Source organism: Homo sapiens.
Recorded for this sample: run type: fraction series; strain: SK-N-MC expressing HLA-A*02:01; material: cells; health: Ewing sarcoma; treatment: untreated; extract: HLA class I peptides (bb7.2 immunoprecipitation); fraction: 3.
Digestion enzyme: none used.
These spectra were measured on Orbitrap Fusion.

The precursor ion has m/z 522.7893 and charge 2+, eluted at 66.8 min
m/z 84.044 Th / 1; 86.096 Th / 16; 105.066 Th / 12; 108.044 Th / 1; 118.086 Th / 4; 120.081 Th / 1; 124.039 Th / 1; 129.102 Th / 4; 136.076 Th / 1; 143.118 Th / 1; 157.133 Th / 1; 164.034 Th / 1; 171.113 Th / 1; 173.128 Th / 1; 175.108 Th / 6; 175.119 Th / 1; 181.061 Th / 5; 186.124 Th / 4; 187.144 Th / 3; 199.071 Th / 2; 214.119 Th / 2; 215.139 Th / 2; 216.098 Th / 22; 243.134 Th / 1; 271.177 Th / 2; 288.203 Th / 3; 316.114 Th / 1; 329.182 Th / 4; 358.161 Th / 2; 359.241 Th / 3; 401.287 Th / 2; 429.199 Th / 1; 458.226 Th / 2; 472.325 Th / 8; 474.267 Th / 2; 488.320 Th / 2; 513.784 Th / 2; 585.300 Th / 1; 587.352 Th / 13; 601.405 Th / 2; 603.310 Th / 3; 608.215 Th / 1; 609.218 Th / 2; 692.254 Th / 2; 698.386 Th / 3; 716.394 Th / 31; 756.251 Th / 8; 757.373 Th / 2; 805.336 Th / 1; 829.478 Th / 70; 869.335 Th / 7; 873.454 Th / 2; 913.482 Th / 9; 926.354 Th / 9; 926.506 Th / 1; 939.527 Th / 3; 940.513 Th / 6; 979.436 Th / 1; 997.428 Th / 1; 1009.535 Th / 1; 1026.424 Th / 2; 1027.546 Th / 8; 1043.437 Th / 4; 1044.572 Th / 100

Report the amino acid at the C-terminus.
It is leucine or isoleucine (L/I).

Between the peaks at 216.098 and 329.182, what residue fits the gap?
The residue matching the gap of 113.084 is leucine or isoleucine (L/I), residue mass 113.084.

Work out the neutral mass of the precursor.
1043.564 Da. Working: subtract the proton mass 1.00728 from the m/z, then multiply by 2.

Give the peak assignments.
y(2)+	288.20
y(3)+	401.29
y(4)+	472.33
y(5)+	587.35
y(6)+	716.39
y(7)+	829.48
b(2)+	216.10
b(3)+	329.18
b(4)+	458.23
b(7)+	757.37
b(8)+	913.48
y(2)-NH3+	271.18
y(6)-H2O+	698.39
y(8)-H2O+	939.53
y(8)-NH3+	940.51
b(2)-NH3+	199.07
p-H2O++	513.78
p+	1044.57
int. LE-CO	215.14
int. LE	243.13
int. EDA	316.11
int. LED	358.16
int. LEDA	429.20
immonium E-H2O	84.04
immonium L/I	86.10

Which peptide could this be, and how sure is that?
SQLEDAIRL (99%)

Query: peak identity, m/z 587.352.
m/z 587.352: y(5)+, the last 5 residues (DAIRL), charge 1+.